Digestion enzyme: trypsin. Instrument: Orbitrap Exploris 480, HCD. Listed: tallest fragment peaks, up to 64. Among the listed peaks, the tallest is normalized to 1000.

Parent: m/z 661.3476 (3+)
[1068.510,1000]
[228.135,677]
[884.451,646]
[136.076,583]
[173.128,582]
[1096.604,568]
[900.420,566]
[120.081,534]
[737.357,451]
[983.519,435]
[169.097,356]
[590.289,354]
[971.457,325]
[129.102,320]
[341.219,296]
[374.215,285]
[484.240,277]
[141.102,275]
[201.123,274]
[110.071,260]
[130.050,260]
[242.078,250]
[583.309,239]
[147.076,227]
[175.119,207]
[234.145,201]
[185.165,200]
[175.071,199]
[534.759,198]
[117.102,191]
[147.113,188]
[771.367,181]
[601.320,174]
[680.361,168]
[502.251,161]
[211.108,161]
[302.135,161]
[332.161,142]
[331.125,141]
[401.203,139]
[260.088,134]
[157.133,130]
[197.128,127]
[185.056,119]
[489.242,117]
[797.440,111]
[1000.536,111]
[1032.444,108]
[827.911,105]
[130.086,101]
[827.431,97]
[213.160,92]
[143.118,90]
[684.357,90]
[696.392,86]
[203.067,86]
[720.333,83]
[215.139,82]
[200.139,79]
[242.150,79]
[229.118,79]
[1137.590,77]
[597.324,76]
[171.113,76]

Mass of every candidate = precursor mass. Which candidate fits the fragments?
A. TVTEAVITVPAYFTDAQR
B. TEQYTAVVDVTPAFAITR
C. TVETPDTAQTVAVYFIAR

Candidate A. Tally of matched b and y ions: 12 for A, 1 for B and 2 for C.

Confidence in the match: 99%
Explained peaks: y_9 (1068.510); imm. Y (136.076); a_2 (173.128); y_7 (900.420); imm. F (120.081); y_6 (737.357); int(PA) (169.097); y_5 (590.289); y_8 (971.457); y_3 (374.215); b_5-H2O (484.240); int(PA-CO) (141.102); b_2 (201.123); b_6-H2O (583.309); y_1 (175.119); int(VI-CO) (185.165); y_9 2+ (534.759); b_6 (601.320); b_5 (502.251); int(TEA) (302.135); int(PAY) (332.161); int(VTEA) (401.203); int(VP) (197.128); y_4 (489.242); b_8-H2O (797.440); int(VI) (213.160); int(AV-CO) (143.118); b_7-H2O (696.392); y_6-NH3 (720.333); int(IT) (215.139); int(AV) (171.113)